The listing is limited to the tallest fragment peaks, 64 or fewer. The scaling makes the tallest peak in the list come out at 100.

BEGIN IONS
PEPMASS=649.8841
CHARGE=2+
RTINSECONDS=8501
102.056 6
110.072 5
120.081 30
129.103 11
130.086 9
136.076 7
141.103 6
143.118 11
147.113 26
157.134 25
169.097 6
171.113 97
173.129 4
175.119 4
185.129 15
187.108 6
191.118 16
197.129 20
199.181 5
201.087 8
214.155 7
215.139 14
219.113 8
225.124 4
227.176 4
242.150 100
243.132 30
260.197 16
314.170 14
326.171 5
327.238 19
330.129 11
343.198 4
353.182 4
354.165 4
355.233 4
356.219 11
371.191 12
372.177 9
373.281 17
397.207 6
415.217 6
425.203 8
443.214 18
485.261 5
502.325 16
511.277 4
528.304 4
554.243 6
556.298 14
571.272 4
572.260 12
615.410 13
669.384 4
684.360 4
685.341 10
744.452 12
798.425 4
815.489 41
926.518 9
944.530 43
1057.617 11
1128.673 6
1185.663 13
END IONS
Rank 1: LGALEAEIELLK [99%]
Mods: none; Precursor error: +3.3 ppm; Taxon: Caenorhabditis elegans; Neutral mass: 1297.754 Da; Order not shown by the fragments: none
Ion assignments: 102.056 [Imm-E]; 129.103 [y1-H2O]; 130.086 [y1-NH3]; 143.118 [a2]; 147.113 [y1]; 157.134 [int AL-CO]; 171.113 [b2]; 185.129 [int AL]; 199.181 [int LL-CO]; 201.087 [int EA]; 214.155 [a3]; 215.139 [int LE-CO]; 225.124 [int LE-H2O]; 227.176 [int LL]; 242.150 [b3]; 243.132 [int LE]; 260.197 [y2]; 314.170 [int ALE]; 327.238 [a4]; 330.129 [int EAE]; 354.165 [int EIE-H2O]; 355.233 [b4]; 356.219 [int IEL]; 371.191 [int GALE]; 372.177 [int EIE]; 373.281 [y3]; 443.214 [int LEAE]; 485.261 [int EIEL]; 502.325 [y4]; 615.410 [y5]; 684.360 [b7]; 744.452 [y6]; 815.489 [y7]; 926.518 [y8-H2O]; 944.530 [y8]; 1057.617 [y9]; 1185.663 [y11]

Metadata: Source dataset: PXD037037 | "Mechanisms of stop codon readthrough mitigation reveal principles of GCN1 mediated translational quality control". Species listed for the study: Caenorhabditis elegans and Homo sapiens. The peptides result from digestion with trypsin. Acquired on Q Exactive HF with HCD.